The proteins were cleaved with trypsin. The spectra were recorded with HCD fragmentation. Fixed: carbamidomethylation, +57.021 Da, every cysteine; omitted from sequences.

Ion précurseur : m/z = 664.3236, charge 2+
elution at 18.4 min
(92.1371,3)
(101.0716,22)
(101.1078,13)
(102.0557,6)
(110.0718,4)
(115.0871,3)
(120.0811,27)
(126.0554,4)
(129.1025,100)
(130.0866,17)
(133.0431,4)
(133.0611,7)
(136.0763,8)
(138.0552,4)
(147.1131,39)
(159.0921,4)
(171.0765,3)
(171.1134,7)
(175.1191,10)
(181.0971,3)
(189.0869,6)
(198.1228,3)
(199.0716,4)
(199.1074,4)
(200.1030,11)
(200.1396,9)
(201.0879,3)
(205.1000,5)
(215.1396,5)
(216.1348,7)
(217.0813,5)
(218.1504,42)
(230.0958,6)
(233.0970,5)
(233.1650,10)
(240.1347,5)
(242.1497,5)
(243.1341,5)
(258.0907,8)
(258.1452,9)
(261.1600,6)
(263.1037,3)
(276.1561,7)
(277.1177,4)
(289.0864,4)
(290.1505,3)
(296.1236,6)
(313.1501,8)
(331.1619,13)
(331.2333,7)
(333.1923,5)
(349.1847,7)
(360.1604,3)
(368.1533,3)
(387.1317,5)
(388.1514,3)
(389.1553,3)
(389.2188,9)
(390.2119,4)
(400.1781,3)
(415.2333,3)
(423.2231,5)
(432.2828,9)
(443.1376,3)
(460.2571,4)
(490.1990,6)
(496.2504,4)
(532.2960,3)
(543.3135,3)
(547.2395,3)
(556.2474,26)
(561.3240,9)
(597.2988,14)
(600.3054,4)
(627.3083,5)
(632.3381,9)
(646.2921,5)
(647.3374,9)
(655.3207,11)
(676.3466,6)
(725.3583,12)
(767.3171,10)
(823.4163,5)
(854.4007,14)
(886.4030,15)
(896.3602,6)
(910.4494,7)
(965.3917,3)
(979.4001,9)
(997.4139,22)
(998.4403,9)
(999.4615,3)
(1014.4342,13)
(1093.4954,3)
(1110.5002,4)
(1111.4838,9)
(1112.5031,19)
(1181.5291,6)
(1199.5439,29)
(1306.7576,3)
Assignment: KSDSSFDETIAK
Probability correct: 0.99
Could also be: none
Mods: none | Elemental formula: C56H90N14O23 | Calculated monoisotopic mass: 1326.6303 Da | Error: +1.7 ppm | Explained intensity: 51% | Precursor neutral mass: 1326.633 Da
Explained peaks:
101.11	a1
102.06	E immonium
120.08	F immonium
129.10	y1-H2O
130.09	y1-NH3
147.11	y1
198.12	b2-H2O
199.11	b2-NH3
200.14	y2-H2O
216.13	b2
218.15	y2
313.15	b3-H2O
331.16	b3
331.23	y3
400.18	b4-H2O
432.28	y4
490.20	b9-H2O++
543.31	y5-H2O
547.24	b10-NH3++
561.32	y5
655.32	precursor-H2O++
676.35	y6
767.32	b7
823.42	y7
896.36	b8
910.45	y8
979.40	b9-H2O
997.41	b9
1110.50	b10
1112.50	y10
1181.53	b11
1199.54	y11